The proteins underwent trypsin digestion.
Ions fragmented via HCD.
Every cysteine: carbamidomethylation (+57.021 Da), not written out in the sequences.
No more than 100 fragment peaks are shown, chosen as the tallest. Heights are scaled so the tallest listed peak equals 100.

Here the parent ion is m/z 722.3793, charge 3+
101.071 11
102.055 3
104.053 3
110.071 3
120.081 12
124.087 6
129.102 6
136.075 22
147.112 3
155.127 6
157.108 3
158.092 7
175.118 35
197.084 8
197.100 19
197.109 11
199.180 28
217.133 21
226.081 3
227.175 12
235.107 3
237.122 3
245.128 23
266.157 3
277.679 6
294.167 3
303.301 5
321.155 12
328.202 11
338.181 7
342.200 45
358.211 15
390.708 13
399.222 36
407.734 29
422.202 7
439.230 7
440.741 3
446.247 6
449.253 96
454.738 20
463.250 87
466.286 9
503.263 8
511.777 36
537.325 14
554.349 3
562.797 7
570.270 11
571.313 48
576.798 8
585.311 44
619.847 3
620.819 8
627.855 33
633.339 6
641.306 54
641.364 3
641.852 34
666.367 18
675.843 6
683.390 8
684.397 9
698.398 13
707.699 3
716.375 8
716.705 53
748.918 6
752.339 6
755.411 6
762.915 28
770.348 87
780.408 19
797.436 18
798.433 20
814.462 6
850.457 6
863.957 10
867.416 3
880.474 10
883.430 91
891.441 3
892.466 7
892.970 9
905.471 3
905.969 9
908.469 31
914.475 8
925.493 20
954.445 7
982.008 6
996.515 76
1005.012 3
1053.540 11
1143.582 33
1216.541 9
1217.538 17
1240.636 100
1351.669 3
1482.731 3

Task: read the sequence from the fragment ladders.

The precursor ion at m/z 722.3793 carries charge 3+, so its neutral mass is 2164.116 Da.

The y-ion series, read from the C-terminus, with a start of 19.018 (water plus a proton):
y1 175.118: +156.100 = R
y2 338.181: +163.063 = Y
y3 439.230: +101.049 = T
y4 570.270: +131.040 = M
y5 641.306: +71.036 = A
y6 770.348: +129.042 = E
y7 883.430: +113.082 = L/I
y8 996.515: +113.085 = L/I
y9 1143.582: +147.067 = F
y10 1240.636: +97.054 = P
y12 1482.731: +242.095 = a gap, perhaps N + Q
Final y -> MH+: 682.39 = an unassigned stretch

b ladder (N-terminus first), start = proton (1.007):
b? 554.349: +553.342 = an unassigned stretch
b? 683.390: +129.041 = E
b? 797.436: +114.046 = N
b? 925.493: +128.057 = Q

These steps get as far as {553.342}ENQPFLLEAMTYR, leaving the gaps open. Read L as L or I.

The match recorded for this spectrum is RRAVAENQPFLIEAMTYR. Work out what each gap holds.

- RRAVA: calculated 553.345, observed 553.342
The whole peptide comes to 2164.121 Da, against 2164.116 measured.

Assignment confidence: 99%
What each peak is: immonium Q at 101.071, immonium E at 102.055, immonium M at 104.053, immonium F at 120.081, immonium Y at 136.075, b2++ at 157.108, y1-NH3 at 158.092, y1 at 175.118, LI-CO internal at 199.180, PF-CO internal at 217.133, LI internal at 227.175, PF internal at 245.128, b5++ at 277.679, y5++ at 321.155, y2 at 338.181, b6++ at 342.200, PFL internal at 358.211, b7-NH3++ at 390.708, b7++ at 399.222, y3-NH3 at 422.202, y3 at 439.230, b8-NH3++ at 454.738, b8++ at 463.250, b4-NH3 at 466.286, b9-NH3++ at 503.263, b9++ at 511.777, b5-NH3 at 537.325, b5 at 554.349, y4 at 570.270, b10-NH3++ at 576.798, b10++ at 585.311, y10++ at 620.819, b11-NH3++ at 633.339, y5 at 641.306, b11++ at 641.852, b6-NH3 at 666.367, y11-H2O++ at 675.843, b6 at 683.390, b12++ at 698.398, p-H2O+++ at 716.375, p-NH3+++ at 716.705, y6-H2O at 752.339, b13++ at 762.915, y6 at 770.348, b7-NH3 at 780.408, b7 at 797.436, b14++ at 798.433, b15++ at 863.957, y7 at 883.430, y15++ at 891.441, b16-H2O++ at 905.471, b16-NH3++ at 905.969, b8-NH3 at 908.469, b16++ at 914.475, b8 at 925.493, y8 at 996.515, y17++ at 1005.012, y9 at 1143.582, y10 at 1240.636, y11-NH3 at 1351.669, y12 at 1482.731